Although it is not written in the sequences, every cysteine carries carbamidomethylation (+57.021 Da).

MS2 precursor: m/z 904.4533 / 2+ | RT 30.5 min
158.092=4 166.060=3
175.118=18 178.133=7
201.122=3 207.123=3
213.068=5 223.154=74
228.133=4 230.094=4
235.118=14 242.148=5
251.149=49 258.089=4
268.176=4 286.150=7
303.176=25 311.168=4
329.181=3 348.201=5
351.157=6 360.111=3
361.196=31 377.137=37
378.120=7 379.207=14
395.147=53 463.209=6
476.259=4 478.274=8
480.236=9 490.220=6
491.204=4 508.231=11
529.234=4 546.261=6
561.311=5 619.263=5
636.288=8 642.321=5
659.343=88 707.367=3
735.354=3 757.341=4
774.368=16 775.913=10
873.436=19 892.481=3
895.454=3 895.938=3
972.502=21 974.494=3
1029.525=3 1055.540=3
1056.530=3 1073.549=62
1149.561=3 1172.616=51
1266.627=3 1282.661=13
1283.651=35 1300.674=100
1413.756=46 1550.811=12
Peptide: CPHIQVTVVDLNEQR (confidence 99%)
Elemental formula: C76H126N24O25S
Calculated mass: 1806.9047 Da
Share of listed intensity explained: 90%
Backbone bonds with an ion: 12 of 14
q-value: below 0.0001
Marked peaks:
158.09 → y1-17
175.12 → y1
201.12 → internal VT
207.12 → internal PH-28
223.15 → internal HI-28
228.13 → internal QV
230.09 → a2
235.12 → internal PH
242.15 → internal IQ
251.15 → internal HI
258.09 → b2
286.15 → y2-17
303.18 → y2
311.17 → internal QVT-18
329.18 → internal QVT
348.20 → internal PHI
377.14 → b3-18
379.21 → internal HIQ
395.15 → b3
476.26 → internal PHIQ
478.27 → internal HIQV
480.24 → a4
490.22 → b4-18
508.23 → b4
529.23 → y4-17
546.26 → y4
619.26 → b5-17
636.29 → b5
642.32 → y5-17
659.34 → y5
735.35 → b6
757.34 → y6-17
774.37 → y6
775.91 → y13^2
873.44 → y7
895.45 → prec-18^2
895.94 → prec-17^2
972.50 → y8
1055.54 → y9-18
1056.53 → y9-17
1073.55 → y9
1149.56 → b10
1172.62 → y10
1282.66 → y11-18
1283.65 → y11-17
1300.67 → y11
1413.76 → y12
1550.81 → y13

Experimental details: Derived from Flavobacterium johnsoniae UW101. The sample: strain: UW101; material: soluble fraction; extract: SDS-PAGE gel bands, trypsin digest. Protein cleavage by trypsin. The spectra were recorded on Orbitrap Fusion Lumos.